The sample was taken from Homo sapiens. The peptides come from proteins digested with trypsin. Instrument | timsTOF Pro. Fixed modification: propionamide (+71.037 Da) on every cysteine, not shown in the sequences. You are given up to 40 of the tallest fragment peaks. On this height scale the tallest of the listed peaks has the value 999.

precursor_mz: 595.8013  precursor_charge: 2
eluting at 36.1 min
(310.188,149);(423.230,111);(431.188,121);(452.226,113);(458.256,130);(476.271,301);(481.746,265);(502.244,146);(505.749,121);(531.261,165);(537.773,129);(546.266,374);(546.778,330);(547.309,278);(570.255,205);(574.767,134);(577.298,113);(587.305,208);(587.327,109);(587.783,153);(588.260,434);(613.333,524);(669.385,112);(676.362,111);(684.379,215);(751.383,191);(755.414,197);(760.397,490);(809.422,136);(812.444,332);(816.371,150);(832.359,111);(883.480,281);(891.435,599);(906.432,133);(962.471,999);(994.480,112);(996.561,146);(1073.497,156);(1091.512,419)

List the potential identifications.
{"VEAMFHTLDK": "secure"}

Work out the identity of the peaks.
b4 at 431.188 | y4-H2O at 458.256 | y4 at 476.271 | y8²⁺ at 481.746 | y9²⁺ at 546.266 | y5 at 613.333 | y6 at 760.397 | b7 at 816.371 | y7 at 891.435 | y8 at 962.471 | y9-H2O at 1073.497 | y9 at 1091.512

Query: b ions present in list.
b4 and b7.